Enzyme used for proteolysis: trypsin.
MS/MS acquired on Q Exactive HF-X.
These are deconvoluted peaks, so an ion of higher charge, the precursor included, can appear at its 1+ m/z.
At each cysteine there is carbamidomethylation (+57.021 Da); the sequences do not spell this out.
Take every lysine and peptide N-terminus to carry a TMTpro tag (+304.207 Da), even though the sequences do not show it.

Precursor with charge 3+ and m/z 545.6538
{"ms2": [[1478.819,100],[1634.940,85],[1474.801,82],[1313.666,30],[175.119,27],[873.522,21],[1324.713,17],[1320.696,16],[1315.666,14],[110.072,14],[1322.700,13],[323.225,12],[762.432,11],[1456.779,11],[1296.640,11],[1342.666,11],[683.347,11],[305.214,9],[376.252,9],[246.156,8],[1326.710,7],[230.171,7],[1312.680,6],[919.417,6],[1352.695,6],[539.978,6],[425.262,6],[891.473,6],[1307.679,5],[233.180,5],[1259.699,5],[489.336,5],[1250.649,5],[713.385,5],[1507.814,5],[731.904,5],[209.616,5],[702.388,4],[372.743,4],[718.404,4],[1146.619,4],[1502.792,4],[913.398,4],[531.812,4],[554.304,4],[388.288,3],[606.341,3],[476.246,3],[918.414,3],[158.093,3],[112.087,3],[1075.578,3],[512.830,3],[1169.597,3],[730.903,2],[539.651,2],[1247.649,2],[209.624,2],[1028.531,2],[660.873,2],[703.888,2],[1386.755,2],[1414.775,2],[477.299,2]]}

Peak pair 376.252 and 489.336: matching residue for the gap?
Measured gap 113.084 versus residue mass 113.084: a match to leucine or isoleucine (L/I).

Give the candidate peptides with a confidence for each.
AIASDEHKR (confidence 0.99)

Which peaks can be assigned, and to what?
p (1634.940), y1 (175.119), y4 (873.522), Imm-H (110.072), b5 (762.432), whole tag (305.214), b1 (376.252), p-NH3+++ (539.978), b6 (891.473), y8 (1259.699), b2 (489.336), y3++ (372.743), y7 (1146.619), y1-NH3 (158.093), Imm-R-NH3 (112.087), y6 (1075.578), p-H2O+++ (539.651), b7 (1028.531)

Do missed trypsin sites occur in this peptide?
After K8; 1 in total.

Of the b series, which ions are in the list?
b1, b2, b5, b6 and b7.

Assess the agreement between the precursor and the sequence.
Since the calculated m/z is 545.6538, the error works out to -0.1 ppm.

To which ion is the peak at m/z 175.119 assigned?
The ion at m/z 175.119 is y1, corresponding to the last residue (R), charge 1+.